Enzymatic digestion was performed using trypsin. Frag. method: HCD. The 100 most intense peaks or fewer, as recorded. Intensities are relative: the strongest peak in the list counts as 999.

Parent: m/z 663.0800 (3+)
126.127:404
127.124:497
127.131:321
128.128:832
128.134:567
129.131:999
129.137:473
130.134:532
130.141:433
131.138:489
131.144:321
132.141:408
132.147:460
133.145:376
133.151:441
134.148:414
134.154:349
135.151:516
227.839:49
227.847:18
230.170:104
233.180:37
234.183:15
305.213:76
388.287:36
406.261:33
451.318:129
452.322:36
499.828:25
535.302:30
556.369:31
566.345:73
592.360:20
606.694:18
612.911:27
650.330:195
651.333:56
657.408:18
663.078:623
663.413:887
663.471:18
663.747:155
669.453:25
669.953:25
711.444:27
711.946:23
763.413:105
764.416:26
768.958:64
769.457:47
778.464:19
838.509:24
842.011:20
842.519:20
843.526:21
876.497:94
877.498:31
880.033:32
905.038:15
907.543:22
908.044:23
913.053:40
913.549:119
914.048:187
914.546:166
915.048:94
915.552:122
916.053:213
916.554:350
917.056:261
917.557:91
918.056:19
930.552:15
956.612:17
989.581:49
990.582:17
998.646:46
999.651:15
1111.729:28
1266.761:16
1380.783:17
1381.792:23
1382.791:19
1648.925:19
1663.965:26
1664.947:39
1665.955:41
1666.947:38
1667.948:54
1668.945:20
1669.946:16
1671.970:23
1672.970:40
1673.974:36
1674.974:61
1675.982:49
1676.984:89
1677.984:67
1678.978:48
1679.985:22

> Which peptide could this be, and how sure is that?
[TMTpro]-TEDIIIK[TMTpro]DK[TMTpro] 99%

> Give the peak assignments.
m/z 129.131: reporter ion
m/z 663.413: precursor+++ iso1
m/z 128.128: reporter ion
m/z 663.078: precursor+++
m/z 128.134: reporter ion
m/z 130.134: reporter ion
m/z 135.151: reporter ion
m/z 127.124: reporter ion
m/z 131.138: reporter ion
m/z 129.137: reporter ion
m/z 132.147: reporter ion
m/z 133.151: reporter ion
m/z 130.141: reporter ion
m/z 134.148: reporter ion
m/z 132.141: reporter ion
m/z 126.127: reporter ion
m/z 133.145: reporter ion
m/z 134.154: reporter ion
m/z 127.131: reporter ion
m/z 131.144: reporter ion
m/z 650.330: b3
m/z 663.747: precursor+++ iso2
m/z 451.318: y1
m/z 763.413: b4
m/z 876.497: b5
m/z 305.213: tag ion
m/z 566.345: y2
m/z 768.958: b8++
m/z 651.333: b3 iso1
m/z 989.581: b6
m/z 769.457: b8++ iso1
m/z 998.646: y3
m/z 452.322: y1 iso1
m/z 406.261: b1
m/z 877.498: b5 iso1
m/z 556.369: y4++
m/z 535.302: b2
m/z 1111.729: y4
m/z 711.444: b7++
m/z 612.911: y5++
m/z 764.416: b4 iso1
m/z 669.953: y6++ iso1
m/z 669.453: y6++
m/z 499.828: y3++
m/z 711.946: b7++ iso1
m/z 657.408: precursor-NH3+++
m/z 990.582: b6 iso1
m/z 999.651: y3 iso1